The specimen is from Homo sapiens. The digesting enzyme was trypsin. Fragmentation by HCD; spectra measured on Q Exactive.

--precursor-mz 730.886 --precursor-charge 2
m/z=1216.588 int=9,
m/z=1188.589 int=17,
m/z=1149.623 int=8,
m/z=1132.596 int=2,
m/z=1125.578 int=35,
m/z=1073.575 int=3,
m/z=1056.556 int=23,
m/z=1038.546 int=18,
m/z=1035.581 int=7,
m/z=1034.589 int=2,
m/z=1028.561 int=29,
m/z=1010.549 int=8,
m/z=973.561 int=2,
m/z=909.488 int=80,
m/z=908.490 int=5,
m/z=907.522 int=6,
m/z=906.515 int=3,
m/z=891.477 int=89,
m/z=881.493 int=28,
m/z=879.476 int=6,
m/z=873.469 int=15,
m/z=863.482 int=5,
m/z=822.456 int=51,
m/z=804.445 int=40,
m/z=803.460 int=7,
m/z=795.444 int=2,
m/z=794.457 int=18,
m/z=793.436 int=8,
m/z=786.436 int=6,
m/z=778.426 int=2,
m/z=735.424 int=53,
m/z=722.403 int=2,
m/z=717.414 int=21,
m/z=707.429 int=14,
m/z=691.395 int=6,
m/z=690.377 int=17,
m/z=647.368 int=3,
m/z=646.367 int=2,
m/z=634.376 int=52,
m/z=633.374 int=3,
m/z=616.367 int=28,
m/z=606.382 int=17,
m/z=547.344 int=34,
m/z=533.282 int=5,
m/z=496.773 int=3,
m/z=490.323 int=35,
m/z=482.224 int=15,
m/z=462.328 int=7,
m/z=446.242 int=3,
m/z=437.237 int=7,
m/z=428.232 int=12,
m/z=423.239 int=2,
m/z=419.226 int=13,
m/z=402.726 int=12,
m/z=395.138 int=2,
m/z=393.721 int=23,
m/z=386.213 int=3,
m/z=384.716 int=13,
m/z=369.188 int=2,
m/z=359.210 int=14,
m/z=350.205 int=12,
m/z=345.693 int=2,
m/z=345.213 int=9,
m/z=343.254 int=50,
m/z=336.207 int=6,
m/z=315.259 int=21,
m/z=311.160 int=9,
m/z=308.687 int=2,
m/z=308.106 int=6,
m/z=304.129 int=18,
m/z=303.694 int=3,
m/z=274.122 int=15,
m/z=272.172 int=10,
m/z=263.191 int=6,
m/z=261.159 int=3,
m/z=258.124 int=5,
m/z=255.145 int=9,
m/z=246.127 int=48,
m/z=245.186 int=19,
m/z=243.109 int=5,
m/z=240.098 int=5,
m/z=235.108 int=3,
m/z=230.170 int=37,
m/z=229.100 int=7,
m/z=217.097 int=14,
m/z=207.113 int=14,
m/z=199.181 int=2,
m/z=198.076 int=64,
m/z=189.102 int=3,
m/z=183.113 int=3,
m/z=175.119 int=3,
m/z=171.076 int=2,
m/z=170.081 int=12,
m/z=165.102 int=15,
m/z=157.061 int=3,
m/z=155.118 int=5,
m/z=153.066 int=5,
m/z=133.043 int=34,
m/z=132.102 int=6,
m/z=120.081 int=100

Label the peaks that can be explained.
132.102 -> y1; 245.186 -> y2; 343.254 -> b1; 490.323 -> b2; 547.344 -> b3; 634.376 -> b4; 735.424 -> b5; 822.456 -> b6; 909.488 -> b7; 1056.556 -> b8; 1216.588 -> b9; 616.367 -> b4-H2O; 717.414 -> b5-H2O; 804.445 -> b6-H2O; 891.477 -> b7-H2O; 1038.546 -> b8-H2O; 315.259 -> a1; 462.328 -> a2; 606.382 -> a4; 707.429 -> a5; 794.457 -> a6; 881.493 -> a7; 1028.561 -> a8; 1188.589 -> a9; 207.113 -> int(SF-CO); 217.097 -> int(SF-H2O); 235.108 -> int(SF); 246.127 -> int(C(cam)L-CO); 274.122 -> int(C(cam)L); 308.106 -> int(FC(cam)); 395.138 -> int(SFC(cam)); 120.081 -> imm(F); 133.043 -> imm(C(cam)); 230.170 -> intact tag

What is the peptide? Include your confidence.
(tmt)-LFGSTSSFC(cam)LI
Confidence: 0.99
Close rivals: none